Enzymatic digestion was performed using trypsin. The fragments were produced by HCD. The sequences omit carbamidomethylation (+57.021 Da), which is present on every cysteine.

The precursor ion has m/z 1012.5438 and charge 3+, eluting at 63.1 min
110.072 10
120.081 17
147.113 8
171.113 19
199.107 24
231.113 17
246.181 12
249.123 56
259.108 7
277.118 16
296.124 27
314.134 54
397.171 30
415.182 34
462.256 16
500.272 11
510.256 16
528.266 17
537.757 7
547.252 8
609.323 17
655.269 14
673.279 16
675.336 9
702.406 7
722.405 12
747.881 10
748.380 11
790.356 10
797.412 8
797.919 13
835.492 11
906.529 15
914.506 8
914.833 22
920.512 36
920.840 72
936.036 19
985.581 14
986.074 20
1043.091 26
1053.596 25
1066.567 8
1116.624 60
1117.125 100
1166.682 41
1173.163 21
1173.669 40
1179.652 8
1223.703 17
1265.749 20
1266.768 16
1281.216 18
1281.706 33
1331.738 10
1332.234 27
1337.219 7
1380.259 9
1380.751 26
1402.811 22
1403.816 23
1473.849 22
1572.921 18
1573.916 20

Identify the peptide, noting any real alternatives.
1) EFPTDTLFDVNAIVAHVLFALLFSEVK	0.99

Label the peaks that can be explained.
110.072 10 immonium H
120.081 17 immonium F
147.113 8 y1
171.113 19 internal VA
199.107 24 internal PT
231.113 17 ?
246.181 12 y2
249.123 56 a2
259.108 7 b2-H2O
277.118 16 b2
296.124 27 internal PTD-H2O
314.134 54 internal PTD
397.171 30 ?
415.182 34 internal PTDT
462.256 16 y4
500.272 11 ?
510.256 16 ?
528.266 17 internal PTDTL
537.757 7 ?
547.252 8 ?
609.323 17 y5
655.269 14 ?
673.279 16 b6-H2O
675.336 9 internal PTDTLF
702.406 7 ?
722.405 12 y6
747.881 10 ?
748.380 11 ?
790.356 10 ?
797.412 8 ?
797.919 13 ?
835.492 11 y7
906.529 15 y8
914.506 8 ?
914.833 22 ?
920.512 36 y25+++
920.840 72 y25+++ 13C
936.036 19 y17++
985.581 14 y18++
986.074 20 y18++ 13C
1043.091 26 y19++
1053.596 25 y9
1066.567 8 ?
1116.624 60 y20++
1117.125 100 y20++ 13C
1166.682 41 y10
1173.163 21 y21++
1173.669 40 y21++ 13C
1179.652 8 ?
1223.703 17 ?
1265.749 20 y11
1266.768 16 ?
1281.216 18 y23++
1281.706 33 ?
1331.738 10 y24++
1332.234 27 y24++ 13C
1337.219 7 ?
1380.259 9 y25++
1380.751 26 y25++ 13C
1402.811 22 y12
1403.816 23 y12 13C
1473.849 22 y13
1572.921 18 y14
1573.916 20 y14 13C